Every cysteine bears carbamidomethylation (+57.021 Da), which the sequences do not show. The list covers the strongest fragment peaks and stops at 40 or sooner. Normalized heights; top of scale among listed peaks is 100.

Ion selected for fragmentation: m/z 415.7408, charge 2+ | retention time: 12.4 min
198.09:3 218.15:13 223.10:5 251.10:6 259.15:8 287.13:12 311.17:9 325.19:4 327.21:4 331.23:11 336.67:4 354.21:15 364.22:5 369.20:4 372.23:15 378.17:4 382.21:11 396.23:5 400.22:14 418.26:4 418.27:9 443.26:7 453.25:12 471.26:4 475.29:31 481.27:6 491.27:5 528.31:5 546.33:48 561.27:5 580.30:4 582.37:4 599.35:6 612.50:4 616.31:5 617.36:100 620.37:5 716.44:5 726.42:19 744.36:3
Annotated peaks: y2 at 218.15; y3 at 331.23; y4 at 418.27; y5 at 475.29; y6 at 546.33; y7 at 617.36; y8 at 716.44; y7-H2O at 599.35; internal-AAGS at 287.13
Candidate: NVAAGSLAK
Match confidence: 0.99
PTMs: none; Chemical formula: C35H63N11O12; Monoisotopic mass: 829.4658 Da; Precursor error: +1.5 ppm; Share of listed intensity explained: 53%; Bonds covered: 7 of 8; Protein match: Phosphoribosylaminoimidazole-succinocarboxamide synthase (purC, Q57DR3); Residues: 95-103; Organism: Brucella abortus; Order not shown by the fragments: A8-K9

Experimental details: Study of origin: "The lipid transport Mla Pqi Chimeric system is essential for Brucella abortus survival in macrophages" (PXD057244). Organism: Brucella abortus. Experimental condition: material: cell lysate; extract: Strep-tag affinity pull-down of MpcA (MagStrep XT beads). The protein sample was treated with trypsin for digestion. The measurements were made on timsTOF Pro.